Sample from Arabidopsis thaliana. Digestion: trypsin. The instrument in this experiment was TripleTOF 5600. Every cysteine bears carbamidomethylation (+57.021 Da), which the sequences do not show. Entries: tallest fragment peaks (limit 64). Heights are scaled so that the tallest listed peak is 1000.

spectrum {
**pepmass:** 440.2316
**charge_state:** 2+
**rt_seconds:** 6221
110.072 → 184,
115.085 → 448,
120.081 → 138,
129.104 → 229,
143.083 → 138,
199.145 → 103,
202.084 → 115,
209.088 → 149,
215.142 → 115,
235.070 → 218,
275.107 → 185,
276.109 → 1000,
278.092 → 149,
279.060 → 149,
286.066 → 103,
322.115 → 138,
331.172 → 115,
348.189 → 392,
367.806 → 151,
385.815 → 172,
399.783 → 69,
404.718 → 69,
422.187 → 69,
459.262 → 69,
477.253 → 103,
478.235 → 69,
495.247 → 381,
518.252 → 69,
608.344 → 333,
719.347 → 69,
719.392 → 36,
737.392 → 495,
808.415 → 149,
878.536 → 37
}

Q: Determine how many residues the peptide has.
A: A total of 8 residues.

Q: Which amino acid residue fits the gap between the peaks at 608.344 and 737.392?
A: A gap of 129.048 fits glutamate (E), residue mass 129.043.

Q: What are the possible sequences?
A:
- AAEIFSNK	firm, 99%

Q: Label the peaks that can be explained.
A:
- a2, 115.09
- Imm-F, 120.08
- y1-H2O, 129.10
- b2, 143.08
- int SN, 202.08
- y3, 348.19
- y7^2+, 404.72
- y4-H2O, 477.25
- y4-NH3, 478.24
- y4, 495.25
- y5, 608.34
- y6, 737.39
- y7, 808.42

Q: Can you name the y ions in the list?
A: y3, y4, y5, y6 and y7.